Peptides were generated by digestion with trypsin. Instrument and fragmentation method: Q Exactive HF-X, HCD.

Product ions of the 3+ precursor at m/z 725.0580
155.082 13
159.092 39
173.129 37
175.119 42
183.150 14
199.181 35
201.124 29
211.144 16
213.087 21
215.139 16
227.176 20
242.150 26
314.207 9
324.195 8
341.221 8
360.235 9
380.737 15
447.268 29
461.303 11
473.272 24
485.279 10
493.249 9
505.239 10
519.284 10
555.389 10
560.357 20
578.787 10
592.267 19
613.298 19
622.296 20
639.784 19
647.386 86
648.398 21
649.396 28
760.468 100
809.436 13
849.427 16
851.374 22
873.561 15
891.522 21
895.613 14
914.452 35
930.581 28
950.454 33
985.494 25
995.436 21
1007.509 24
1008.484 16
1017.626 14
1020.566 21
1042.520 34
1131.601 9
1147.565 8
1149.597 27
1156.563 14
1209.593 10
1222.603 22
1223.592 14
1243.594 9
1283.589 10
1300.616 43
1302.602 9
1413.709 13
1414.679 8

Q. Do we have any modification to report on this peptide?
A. None.

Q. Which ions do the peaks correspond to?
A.
m/z 760.468: y(7)
m/z 647.386: y(6)
m/z 1300.616: b(13)
m/z 173.129: a(2)
m/z 199.181: int(IL-CO)
m/z 914.452: b(8)
m/z 1042.520: b(10)
m/z 201.124: b(2)
m/z 447.268: y(4)
m/z 930.581: y(9)
m/z 985.494: b(9)
m/z 560.357: y(5)
m/z 227.176: int(IL)
m/z 622.296: b(12)(2+)
m/z 613.298: b(12)-H2O(2+)
m/z 380.737: y(7)(2+)
m/z 873.561: y(8)
m/z 1156.563: b(11)
m/z 1413.709: b(14)
m/z 578.787: b(11)(2+)
m/z 1283.589: b(13)-NH3
m/z 314.207: int(ILS)
m/z 1243.594: b(12)
m/z 360.235: y(3)
m/z 493.249: b(9)(2+)
m/z 324.195: y(6)(2+)

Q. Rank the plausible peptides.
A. SLDRALEEAGNSGILSLSGRK
Chance of being right: 0.99

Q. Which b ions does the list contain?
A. b2, b8, b9, b10, b11, b12, b13 and b14.